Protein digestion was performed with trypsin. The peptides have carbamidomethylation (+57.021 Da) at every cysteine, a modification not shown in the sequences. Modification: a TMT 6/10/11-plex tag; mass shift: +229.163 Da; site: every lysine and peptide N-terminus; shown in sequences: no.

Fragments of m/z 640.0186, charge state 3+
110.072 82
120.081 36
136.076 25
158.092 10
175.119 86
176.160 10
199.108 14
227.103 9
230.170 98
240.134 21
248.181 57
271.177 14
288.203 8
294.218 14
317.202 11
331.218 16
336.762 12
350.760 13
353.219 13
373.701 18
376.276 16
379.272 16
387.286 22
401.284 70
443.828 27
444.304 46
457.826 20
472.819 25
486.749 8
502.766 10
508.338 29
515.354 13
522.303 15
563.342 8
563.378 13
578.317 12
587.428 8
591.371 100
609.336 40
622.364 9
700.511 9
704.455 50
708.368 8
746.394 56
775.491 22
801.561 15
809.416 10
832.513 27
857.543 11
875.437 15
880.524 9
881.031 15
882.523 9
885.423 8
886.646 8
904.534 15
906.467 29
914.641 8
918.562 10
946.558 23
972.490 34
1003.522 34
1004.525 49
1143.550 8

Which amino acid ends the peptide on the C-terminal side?
That is arginine (R).

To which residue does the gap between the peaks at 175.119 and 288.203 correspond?
The interval measures 113.084 and matches leucine or isoleucine (L/I), residue mass 113.084.

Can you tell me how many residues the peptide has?
A total of 15 residues.

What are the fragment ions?
175.119 y1 | 288.203 y2 | 522.303 y4 | 609.336 y5 | 746.394 y6 | 373.701 y6++ | 875.437 y7 | 972.490 y8 | 486.749 y8++ | 1143.550 y10 | 331.218 b1 | 444.304 b2 | 591.371 b3 | 704.455 b4 | 775.491 b5 | 832.513 b6 | 946.558 b7 | 158.092 y1-NH3 | 271.177 y2-NH3 | 563.378 a3 | 918.562 a7 | 199.108 int(PE-CO) | 227.103 int(PE) | 110.072 H immonium | 120.081 F immonium | 230.170 whole tag

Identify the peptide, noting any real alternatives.
TLFIAGNPEHSSFIR
ID confidence: 99%
Other candidates: none found
Probably co-isolated: KLTIPPTLAYGER/3 at m/z 639.72, with 700.511 b2 | 708.368 y6 | 801.561 b3 | 809.416 y7 | 906.467 y8 | 914.641 b4 | 1003.522 y9